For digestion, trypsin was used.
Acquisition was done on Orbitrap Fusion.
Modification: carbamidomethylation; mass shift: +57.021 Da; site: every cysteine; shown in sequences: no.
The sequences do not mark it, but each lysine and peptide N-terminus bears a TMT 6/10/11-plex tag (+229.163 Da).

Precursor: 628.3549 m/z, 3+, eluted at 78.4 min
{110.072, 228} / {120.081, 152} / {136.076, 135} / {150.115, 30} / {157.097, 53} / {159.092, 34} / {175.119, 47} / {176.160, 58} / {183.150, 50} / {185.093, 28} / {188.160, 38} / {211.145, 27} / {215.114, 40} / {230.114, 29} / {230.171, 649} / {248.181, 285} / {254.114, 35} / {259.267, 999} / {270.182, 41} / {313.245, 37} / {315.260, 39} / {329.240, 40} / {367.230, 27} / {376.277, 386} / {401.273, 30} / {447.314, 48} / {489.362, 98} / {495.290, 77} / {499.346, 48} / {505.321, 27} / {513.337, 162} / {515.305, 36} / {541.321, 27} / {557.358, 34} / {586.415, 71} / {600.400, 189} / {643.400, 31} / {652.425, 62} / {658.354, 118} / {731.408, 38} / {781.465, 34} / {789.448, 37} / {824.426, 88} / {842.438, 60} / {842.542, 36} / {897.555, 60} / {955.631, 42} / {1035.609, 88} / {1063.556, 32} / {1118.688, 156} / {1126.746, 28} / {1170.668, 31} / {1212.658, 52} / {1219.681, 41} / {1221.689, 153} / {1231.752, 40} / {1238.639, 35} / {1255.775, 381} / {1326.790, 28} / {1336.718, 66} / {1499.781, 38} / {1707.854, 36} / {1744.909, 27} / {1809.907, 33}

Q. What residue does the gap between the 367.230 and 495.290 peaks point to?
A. The spacing comes out at 128.060. That corresponds to glutamine (Q), residue mass 128.059.

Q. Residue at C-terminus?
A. Lysine, symbol K.

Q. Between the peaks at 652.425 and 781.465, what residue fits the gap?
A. The two peaks differ by 129.040; this matches glutamate (E), residue mass 129.043.

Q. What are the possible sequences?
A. HQYPSLFEYLK (prob. 99%)

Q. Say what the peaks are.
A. 230.171 is tag ion, 376.277 is y(1), 110.072 is Imm-H, 120.081 is Imm-F, 136.076 is Imm-Y, 658.354 is b(3), 489.362 is y(2), 824.426 is b(5)-H2O, 495.290 is b(2), 652.425 is y(3), 842.438 is b(5), 781.465 is y(4), 367.230 is b(1)

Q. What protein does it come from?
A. Spore germination protein A2 (gerAB, P07869), residues 69 to 79.

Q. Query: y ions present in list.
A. y1, y2, y3 and y4.

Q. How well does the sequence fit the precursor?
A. The calculated value is m/z 628.3538, and the resulting error is +1.8 ppm.